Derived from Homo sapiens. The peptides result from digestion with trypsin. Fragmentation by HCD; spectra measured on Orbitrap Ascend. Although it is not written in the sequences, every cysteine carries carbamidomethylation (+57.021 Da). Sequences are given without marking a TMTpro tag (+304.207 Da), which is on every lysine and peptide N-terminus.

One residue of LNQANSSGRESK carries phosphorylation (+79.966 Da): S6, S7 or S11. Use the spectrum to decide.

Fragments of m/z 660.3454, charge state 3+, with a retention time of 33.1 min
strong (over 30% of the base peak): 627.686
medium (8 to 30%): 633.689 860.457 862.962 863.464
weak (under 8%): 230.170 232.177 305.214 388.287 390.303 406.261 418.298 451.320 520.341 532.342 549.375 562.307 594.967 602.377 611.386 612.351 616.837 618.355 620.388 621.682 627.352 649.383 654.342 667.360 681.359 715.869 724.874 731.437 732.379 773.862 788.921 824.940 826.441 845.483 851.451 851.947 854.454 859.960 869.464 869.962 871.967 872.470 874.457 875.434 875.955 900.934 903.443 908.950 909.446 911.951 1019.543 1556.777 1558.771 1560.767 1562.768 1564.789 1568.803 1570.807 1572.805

The modification is located at S11, i.e. LNQANSSGRES(+79.97)K. Compatible with b(9)²⁺ at 616.837, b(10)²⁺ at 681.359 and b(7) at 1019.543: S11. Not compatible: S7. Putting the modification on S11 matches b(9)²⁺ at 616.837, b(10)²⁺ at 681.359 and b(7) at 1019.543; putting it on S6 does not.

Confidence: very strong, 99%
Assignments: 627.686 is parent-H3PO4³⁺, 715.869 is b(11)-H3PO4²⁺, 654.342 is parent-H2O³⁺, 451.320 is y(1), 418.298 is b(1), 305.214 is whole tag, 845.483 is b(5), 732.379 is y(11)-H3PO4²⁺, 532.342 is b(2), 731.437 is b(4), 616.837 is b(9)²⁺, 520.341 is y(2)-H3PO4, 649.383 is y(3)-H3PO4, 681.359 is b(10)²⁺, 390.303 is a(1), 1019.543 is b(7)